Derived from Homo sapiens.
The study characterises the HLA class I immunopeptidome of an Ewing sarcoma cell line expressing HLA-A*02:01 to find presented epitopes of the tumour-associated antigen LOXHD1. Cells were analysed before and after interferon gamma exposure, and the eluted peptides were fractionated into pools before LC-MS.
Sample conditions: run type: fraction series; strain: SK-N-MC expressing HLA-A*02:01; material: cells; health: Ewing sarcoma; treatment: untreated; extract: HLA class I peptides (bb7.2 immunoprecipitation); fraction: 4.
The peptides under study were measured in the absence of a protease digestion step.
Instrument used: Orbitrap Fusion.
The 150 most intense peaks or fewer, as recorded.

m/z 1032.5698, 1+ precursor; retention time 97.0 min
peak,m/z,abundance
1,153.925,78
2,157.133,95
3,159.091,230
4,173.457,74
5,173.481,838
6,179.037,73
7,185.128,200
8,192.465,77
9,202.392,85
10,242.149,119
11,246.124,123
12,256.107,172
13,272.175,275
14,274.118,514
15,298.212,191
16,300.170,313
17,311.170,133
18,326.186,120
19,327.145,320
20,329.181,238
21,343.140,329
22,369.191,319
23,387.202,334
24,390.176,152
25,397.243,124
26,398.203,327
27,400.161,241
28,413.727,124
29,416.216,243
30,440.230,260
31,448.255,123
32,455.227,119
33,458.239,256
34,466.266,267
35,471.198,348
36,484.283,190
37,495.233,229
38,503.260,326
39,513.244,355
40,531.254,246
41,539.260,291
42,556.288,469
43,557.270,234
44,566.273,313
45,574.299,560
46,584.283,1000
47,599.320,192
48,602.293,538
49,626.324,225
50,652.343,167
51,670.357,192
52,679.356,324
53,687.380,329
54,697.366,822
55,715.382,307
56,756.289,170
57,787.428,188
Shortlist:
1) ALGSSWIISV 99%
Modifications: none | Monoisotopic mass: 1031.5651 Da | Share of listed intensity explained: 37% | Protein: Focal adhesion kinase 1 (PTK2, Q05397) | Position in protein: 261-270 | Species: Homo sapiens | Measured neutral mass: 1031.563 Da | Order taken from the database: A1-L2, I8-V10
Assigned peaks: 584.283 b6-H2O | 697.366 b7-H2O | 574.299 a6 | 602.293 b6 | 387.202 int SWI | 687.380 a7 | 398.203 b5-H2O | 369.191 int SWI-H2O | 715.382 b7 | 416.216 b5 | 329.181 b4 | 159.091 imm(W) | 185.128 b2 | 242.149 b3 | 157.133 a2